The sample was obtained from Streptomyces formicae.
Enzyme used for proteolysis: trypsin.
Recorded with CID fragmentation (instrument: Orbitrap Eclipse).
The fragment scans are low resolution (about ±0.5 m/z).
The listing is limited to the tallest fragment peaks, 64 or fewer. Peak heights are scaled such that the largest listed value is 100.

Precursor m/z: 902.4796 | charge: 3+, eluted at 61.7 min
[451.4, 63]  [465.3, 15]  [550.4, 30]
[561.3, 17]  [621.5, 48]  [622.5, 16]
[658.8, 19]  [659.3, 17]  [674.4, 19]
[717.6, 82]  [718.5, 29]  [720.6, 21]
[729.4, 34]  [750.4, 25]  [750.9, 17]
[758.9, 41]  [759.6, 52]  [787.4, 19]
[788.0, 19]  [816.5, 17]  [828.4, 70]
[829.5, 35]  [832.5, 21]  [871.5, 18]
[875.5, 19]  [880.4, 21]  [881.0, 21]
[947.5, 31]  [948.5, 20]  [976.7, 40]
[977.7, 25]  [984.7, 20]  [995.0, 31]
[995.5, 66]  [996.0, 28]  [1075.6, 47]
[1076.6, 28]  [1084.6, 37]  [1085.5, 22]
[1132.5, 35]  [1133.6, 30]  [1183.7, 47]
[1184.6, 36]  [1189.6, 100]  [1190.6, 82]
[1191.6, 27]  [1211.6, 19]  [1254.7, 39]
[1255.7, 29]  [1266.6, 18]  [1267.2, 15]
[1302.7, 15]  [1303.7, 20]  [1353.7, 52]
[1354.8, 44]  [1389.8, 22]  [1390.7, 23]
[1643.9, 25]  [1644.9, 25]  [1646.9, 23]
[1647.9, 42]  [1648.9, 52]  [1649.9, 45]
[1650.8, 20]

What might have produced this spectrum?
NAVK[+304.2071]PAVANM[+15.9949]SLGGGADSALDTAVR
Confidence: very high

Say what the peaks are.
561.3 is y5+, 658.8 is b10++, 674.4 is y6+, 717.6 is b4+, 718.5 is b4+ isotope, 758.9 is b12++, 787.4 is b13++, 832.5 is y8+, 871.5 is b16-NH3++ or b16-H2O++, 880.4 is b16++, 947.5 is y9+, 948.5 is y9+ isotope, 984.7 is b7+, 995.5 is y21++, 1075.6 is y11+, 1076.6 is y11+ isotope, 1132.5 is y12+, 1133.6 is y12+ isotope, 1189.6 is y13+, 1190.6 is y13+ isotope, 1211.6 is y22++, 1266.6 is b24++, 1302.7 is y14+, 1389.8 is y15+, 1390.7 is y15+ isotope

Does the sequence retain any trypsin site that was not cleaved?
The peptide contains none.

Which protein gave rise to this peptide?
Alkaline serine exoprotease A (KY5_5185, A0A291QFG7), residues 246 to 270.

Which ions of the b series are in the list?
b4, b7, b10, b12, b13, b16 and b24.

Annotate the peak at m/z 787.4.
Peak m/z 787.4 -> b13++: the first 13 residues (NAVKPAVANMSLG), charge 2+.